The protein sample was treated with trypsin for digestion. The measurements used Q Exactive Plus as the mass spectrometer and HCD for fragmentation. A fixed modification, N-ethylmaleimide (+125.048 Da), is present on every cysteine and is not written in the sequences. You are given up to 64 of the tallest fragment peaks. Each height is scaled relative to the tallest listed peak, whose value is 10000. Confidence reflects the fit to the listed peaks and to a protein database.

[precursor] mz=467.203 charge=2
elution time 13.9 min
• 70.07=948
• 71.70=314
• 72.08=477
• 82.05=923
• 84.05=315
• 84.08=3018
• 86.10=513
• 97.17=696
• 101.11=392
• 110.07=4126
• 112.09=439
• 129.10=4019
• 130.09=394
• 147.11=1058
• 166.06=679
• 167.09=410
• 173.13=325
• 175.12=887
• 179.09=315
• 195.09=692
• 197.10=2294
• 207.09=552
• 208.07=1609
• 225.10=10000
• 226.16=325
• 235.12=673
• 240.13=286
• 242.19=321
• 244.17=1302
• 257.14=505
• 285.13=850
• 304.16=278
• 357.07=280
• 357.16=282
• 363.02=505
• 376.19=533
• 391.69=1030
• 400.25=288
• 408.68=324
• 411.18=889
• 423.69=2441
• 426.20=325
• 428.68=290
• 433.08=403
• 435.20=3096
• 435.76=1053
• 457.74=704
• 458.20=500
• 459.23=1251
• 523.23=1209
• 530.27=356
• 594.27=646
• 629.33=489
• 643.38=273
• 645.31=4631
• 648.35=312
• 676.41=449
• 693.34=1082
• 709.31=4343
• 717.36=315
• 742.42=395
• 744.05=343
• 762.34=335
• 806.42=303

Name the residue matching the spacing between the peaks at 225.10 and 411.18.
For a gap of 186.08, the match is tryptophan (W), with residue mass 186.08.

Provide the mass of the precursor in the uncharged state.
That works out to 932.391 Da: (m/z − 1.00728) × 2.

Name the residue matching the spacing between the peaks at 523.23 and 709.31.
The step is 186.08; tryptophan (W) has residue mass 186.08 and matches it.

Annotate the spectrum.
175.12 -> y1 | 376.19 -> y3 | 523.23 -> y4 | 709.31 -> y5 | 423.69 -> y6++ | 225.10 -> b2 | 411.18 -> b3 | 459.23 -> y4-CH4SO | 645.31 -> y5-CH4SO | 391.69 -> y6-CH4SO++ | 207.09 -> b2-H2O | 197.10 -> a2 | 435.20 -> p-CH4SO++ | 458.20 -> p-H2O++ | 110.07 -> immonium H | 112.09 -> immonium R-NH3

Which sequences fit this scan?
SHWM[Oxidation]NSR (prob. 99%)